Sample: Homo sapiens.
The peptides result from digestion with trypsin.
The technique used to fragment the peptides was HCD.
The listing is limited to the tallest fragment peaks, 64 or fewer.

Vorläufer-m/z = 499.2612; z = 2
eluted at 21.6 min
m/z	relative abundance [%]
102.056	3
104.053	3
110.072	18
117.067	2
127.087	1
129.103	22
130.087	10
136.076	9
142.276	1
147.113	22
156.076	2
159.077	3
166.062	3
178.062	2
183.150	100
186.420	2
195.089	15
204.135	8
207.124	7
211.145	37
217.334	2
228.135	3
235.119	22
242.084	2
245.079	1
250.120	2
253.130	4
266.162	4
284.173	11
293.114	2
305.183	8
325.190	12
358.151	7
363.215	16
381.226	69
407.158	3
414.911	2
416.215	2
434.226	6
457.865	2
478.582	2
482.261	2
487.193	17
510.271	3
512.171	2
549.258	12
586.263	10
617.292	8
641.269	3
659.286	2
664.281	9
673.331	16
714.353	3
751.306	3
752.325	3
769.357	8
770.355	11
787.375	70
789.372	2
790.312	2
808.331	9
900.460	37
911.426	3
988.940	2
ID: PLNYEPHK
How sure: very high
PTMs: none
Calculated mass: 996.5029 Da
Error: +5.0 ppm
Matched intensity: 75%
Bonds covered: 7 of 7
Protein match: Nucleolar and spindle-associated protein 1 (NUSAP1, Q9BXS6)
Protein's organism: Homo sapiens
Residues whose order the peaks leave open: none
Ion assignments: 102.056 [E immonium] | 110.072 [H immonium] | 129.103 [y1-H2O] | 130.087 [y1-NH3] | 136.076 [Y immonium] | 147.113 [y1] | 183.150 [a2] | 207.124 [internal PH-CO] | 211.145 [b2] | 228.135 [internal LN] | 235.119 [internal PH] | 266.162 [y2-H2O] | 284.173 [y2] | 293.114 [internal YE] | 325.190 [b3] | 363.215 [y3-H2O] | 381.226 [y3] | 407.158 [internal NYE] | 510.271 [y4] | 617.292 [b5] | 673.331 [y5] | 714.353 [b6] | 770.355 [y6-NH3] | 787.375 [y6] | 900.460 [y7]